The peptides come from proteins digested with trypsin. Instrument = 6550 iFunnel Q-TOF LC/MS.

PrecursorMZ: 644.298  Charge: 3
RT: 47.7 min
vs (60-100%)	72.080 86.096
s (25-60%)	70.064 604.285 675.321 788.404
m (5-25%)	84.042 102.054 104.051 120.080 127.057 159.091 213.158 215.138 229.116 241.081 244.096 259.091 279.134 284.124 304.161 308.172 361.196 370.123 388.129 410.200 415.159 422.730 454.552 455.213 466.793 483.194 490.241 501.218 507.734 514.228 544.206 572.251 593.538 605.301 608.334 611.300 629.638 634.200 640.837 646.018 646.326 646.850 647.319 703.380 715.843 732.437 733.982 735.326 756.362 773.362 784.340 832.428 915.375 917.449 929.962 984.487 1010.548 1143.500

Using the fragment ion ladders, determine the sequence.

With a charge of 3+, the precursor at m/z 644.298 amounts to 1929.872 Da as a neutral molecule.

y ions in order from the C-terminus, measured from water plus a proton (19.018):
y2 361.196: +342.178 = a mass that would fit R + W
y3 490.241: +129.045 = E
y4 604.285: +114.044 = N
y5 675.321: +71.036 = A
y6 788.404: +113.083 = L/I
y7 917.449: +129.045 = E
Last y -> MH+ (whole peptide): 1013.43 = an unassigned stretch

b series, reading in from the N-terminus, initial value a proton (1.007):
b2 259.091: +258.084 = a mass that would fit E + E
b3 388.129: +129.038 = E
b4 501.218: +113.089 = L/I
b(n) 784.340: +283.122 = a mass that would fit P + W
b(n) 915.375: +131.035 = M
b(n) 1143.500: +228.125 = a mass that would fit D + L/I, or E + V

The complement of y 917.449 lies 99.06 from b 915.375: V

Putting the steps together: <gap 258.084>EL<gap 283.122>MVELANE<gap 342.178>. This is not a full sequence. Each L may be isoleucine.

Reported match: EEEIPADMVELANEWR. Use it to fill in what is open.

258.084 = EE (calculated 258.085)
283.122 = PAD (calculated 283.117)
342.178 = WR (calculated 342.180)
Calculated mass 1929.878 Da; observed 1929.872 Da.

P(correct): 0.99
Labelled peaks: 72.080 immonium V | 86.096 immonium L/I | 675.321 y5 | 604.285 y4 | 788.404 y6 | 70.064 immonium P | 361.196 y2 | 370.123 b3-H2O | 917.449 y7 | 159.091 immonium W | 229.116 int VE | 388.129 b3 | 284.124 int PAD | 915.375 b8 | 784.340 b7 | 715.843 y12^2+ | 501.218 b4 | 104.051 immonium M | 259.091 b2 | 241.081 b2-H2O | 102.054 a1 | 490.241 y3 | 1143.500 b10